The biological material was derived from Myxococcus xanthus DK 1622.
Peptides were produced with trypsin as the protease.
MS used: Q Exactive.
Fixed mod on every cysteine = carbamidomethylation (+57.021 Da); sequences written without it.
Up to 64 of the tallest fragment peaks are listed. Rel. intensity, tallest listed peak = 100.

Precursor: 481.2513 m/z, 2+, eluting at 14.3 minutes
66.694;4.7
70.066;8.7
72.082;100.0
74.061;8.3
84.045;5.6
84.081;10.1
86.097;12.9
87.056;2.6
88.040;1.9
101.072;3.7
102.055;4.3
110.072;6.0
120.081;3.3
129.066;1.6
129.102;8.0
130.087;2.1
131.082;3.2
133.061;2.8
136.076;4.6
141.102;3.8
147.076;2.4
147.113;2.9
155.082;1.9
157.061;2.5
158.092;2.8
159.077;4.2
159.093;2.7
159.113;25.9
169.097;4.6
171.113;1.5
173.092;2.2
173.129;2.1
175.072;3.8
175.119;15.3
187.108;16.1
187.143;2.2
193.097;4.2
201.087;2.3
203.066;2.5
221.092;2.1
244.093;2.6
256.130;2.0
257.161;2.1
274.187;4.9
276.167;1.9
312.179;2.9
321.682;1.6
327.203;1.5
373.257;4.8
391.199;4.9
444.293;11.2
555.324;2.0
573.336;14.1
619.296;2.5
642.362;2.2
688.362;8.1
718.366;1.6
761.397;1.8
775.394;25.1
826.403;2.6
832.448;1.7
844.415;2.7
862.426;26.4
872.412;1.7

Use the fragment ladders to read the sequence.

The 2+ precursor at m/z 481.2513 corresponds to a neutral mass of 960.488 Da.

Beginning at water plus a proton (19.018), read the y ions from the C-terminus:
y1 175.119: +156.101 = R
y2 274.187: +99.068 = V
y3 373.257: +99.070 = V
y4 444.293: +71.036 = A
y5 573.336: +129.043 = E
y6 688.362: +115.026 = D
y7 775.394: +87.032 = S
y8 862.426: +87.032 = S
What is left from the last y ion to MH+: 99.07 = V

matched_peptide = VSSDEAVVR; calculated_mass = 960.488 Da.

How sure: 99%
Fragment ions:
175.119	y(1)
274.187	y(2)
373.257	y(3)
444.293	y(4)
573.336	y(5)
688.362	y(6)
775.394	y(7)
862.426	y(8)
187.108	b(2)
158.092	y(1)-17
257.161	y(2)-17
555.324	y(5)-18
844.415	y(8)-18
169.097	b(2)-18
256.130	b(3)-18
159.113	a(2)
147.076	int(SS-28)
157.061	int(SS-18)
171.113	int(AV)
173.092	int(EA-28)
175.072	int(SS)
201.087	int(EA)
203.066	int(SD)
72.082	immonium V
84.045	immonium E-18
88.040	immonium D
102.055	immonium E